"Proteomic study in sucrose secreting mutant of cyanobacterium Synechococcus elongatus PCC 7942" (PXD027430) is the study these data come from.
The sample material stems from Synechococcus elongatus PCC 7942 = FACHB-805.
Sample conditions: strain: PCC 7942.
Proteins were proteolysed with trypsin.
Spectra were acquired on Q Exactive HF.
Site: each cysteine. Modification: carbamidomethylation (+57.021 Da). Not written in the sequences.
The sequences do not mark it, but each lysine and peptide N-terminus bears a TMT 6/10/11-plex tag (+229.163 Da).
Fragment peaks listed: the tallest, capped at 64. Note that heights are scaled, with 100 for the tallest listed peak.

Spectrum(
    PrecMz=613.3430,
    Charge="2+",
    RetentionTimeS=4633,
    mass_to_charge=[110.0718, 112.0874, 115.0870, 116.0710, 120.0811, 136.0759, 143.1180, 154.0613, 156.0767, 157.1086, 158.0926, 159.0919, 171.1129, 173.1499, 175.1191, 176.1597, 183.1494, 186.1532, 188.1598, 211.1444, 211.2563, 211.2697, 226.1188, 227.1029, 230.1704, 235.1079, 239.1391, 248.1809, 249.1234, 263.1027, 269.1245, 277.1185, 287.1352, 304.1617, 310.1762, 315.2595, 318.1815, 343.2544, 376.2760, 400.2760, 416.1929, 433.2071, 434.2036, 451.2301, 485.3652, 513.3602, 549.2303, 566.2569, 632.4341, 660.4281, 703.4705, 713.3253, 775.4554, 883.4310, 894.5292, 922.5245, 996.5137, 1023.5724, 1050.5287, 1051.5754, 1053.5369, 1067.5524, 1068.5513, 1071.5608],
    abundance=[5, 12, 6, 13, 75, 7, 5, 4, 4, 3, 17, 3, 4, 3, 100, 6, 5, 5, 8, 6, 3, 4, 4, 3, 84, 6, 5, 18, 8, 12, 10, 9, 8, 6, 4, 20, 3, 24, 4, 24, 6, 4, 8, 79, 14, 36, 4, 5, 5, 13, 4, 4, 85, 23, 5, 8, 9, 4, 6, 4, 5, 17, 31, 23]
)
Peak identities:
- y1, 175.1191
- b5, 775.4554
- intact tag, 230.1704
- y3, 451.2301
- imm. F, 120.0811
- b3, 513.3602
- b1, 343.2544
- b2, 400.2760
- y7, 883.4310
- a1, 315.2595
- y1-NH3, 158.0926
- a3, 485.3652
- b4, 660.4281
- internal-FD, 263.1027
- imm. R-NH3, 112.0874
- internal-FE, 277.1185
- internal-FE-CO, 249.1234
- y3-NH3, 434.2036
- b6, 922.5245
- y2-NH3, 287.1352
- internal-FD-CO, 235.1079
- y2, 304.1617
- a4, 632.4341
- internal-GL-CO, 143.1180
- a6, 894.5292
- y4, 566.2569
- y5, 713.3253
- b7, 1051.5754
- internal-GLFD, 433.2071
- internal-GL, 171.1129
- y4-NH3, 549.2303
- a7, 1023.5724
- y1-H2O, 157.1086
- internal-GLF, 318.1815
What it could be:
1) LGLFDFER (very high, 99%)
Modifications: only the fixed ones
Formula: C55[13C]4H89N12[15N]O15
Calculated monoisotopic mass: 1224.6706 Da
Precursor mass error: +0.7 ppm
Explained intensity: 76%
Bond coverage: 7 of 7
Observed mass: 1224.671 Da
Residues whose order the peaks leave open: none